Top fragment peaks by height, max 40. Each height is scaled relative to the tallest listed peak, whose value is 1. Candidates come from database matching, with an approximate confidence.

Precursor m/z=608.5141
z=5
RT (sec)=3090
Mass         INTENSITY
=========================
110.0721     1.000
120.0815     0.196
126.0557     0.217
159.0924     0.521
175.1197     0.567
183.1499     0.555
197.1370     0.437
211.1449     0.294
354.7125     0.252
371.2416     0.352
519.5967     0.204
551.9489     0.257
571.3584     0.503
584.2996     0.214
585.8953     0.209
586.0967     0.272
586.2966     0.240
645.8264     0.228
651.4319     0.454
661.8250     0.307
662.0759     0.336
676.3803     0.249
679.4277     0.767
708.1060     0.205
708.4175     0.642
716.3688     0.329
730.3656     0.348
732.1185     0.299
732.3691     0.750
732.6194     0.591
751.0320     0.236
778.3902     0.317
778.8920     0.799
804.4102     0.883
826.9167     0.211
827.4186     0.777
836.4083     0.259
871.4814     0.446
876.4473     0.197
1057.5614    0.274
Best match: LPLAHGSLLM[Oxidation]MNHPTNTHWYHSLPVR
Certainty: 50%
Competing matches: LPLAHGSLLMM[Oxidation]NHPTNTHWYHSLPVR - 40%
Fragment matches, assuming the first:
| m/z | ion |
|---|---|
| 110.0721 | imm(H) |
| 804.4102 | y13++ |
| 708.4175 | y6+ |
| 175.1197 | y1+ |
| 183.1499 | a2+ |
| 159.0924 | imm(W) |
| 571.3584 | y5+ |
| 871.4814 | y7+ |
| 371.2416 | y3+ |
| 716.3688 | b13++ |
| 211.1449 | b2+ |
| 1057.5614 | y8+ |
| 586.0967 | y25^5 M+1 |
| 836.4083 | y21+++ |
| 354.7125 | y6++ |
| 676.3803 | b7+ |
| 586.2966 | y25^5 M+2 |
| 585.8953 | y25^5 |

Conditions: Material from Homo sapiens was analysed. Sample conditions: strain: HEK293; material: cells; fraction: 13. The proteins had been digested by trypsin. Precursors were fragmented using HCD.